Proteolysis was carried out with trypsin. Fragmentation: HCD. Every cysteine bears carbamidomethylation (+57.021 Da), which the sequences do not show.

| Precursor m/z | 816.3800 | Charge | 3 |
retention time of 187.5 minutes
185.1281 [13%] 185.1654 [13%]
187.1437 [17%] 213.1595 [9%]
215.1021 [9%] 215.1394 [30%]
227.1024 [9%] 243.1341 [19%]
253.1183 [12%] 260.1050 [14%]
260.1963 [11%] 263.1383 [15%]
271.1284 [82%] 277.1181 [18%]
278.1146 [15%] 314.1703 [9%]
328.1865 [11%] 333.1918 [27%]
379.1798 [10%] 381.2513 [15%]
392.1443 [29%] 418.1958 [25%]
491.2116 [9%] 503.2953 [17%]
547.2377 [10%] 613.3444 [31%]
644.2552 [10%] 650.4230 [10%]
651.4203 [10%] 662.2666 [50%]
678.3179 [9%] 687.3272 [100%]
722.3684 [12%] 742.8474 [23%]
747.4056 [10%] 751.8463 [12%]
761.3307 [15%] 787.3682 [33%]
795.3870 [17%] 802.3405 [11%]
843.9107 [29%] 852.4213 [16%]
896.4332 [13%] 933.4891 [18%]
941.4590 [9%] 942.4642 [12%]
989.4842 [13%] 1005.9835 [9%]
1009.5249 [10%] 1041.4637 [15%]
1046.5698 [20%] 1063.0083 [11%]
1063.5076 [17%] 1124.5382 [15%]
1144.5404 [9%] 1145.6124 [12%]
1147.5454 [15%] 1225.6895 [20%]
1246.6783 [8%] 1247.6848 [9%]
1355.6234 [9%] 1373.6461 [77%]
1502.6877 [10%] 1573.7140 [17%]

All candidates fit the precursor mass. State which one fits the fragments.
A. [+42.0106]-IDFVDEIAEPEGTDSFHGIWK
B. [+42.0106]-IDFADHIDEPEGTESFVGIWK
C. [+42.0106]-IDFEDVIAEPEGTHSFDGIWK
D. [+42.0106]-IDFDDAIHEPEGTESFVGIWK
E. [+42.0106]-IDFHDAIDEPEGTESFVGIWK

Candidate C: [+42.0106]-IDFEDVIAEPEGTHSFDGIWK. Counting the matched b and y ions gives 14 for A, 4 for B, 17 for C, 4 for D and 4 for E.

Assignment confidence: 90%
Annotation: 185.13: IA internal; 185.17: VI-CO internal; 213.16: VI internal; 215.10: DV internal; 227.10: EP internal; 243.13: a2; 253.12: b2-H2O; 271.13: b2; 277.12: FE internal; 314.17: IAE internal; 328.19: DVI internal; 333.19: y2; 392.14: DFE internal; 418.20: b3; 491.21: FEDV internal; 503.30: y4; 547.24: b4; 644.26: b5-H2O; 662.27: b5; 678.32: y12-H2O^2; 687.33: y12^2; 742.85: y13-H2O^2; 751.85: y13^2; 761.33: b6; 787.37: y14^2; 843.91: y15^2; 852.42: y7; 989.48: y8; 1147.55: y10; 1355.62: y12-H2O; 1373.65: y12; 1502.69: y13; 1573.71: y14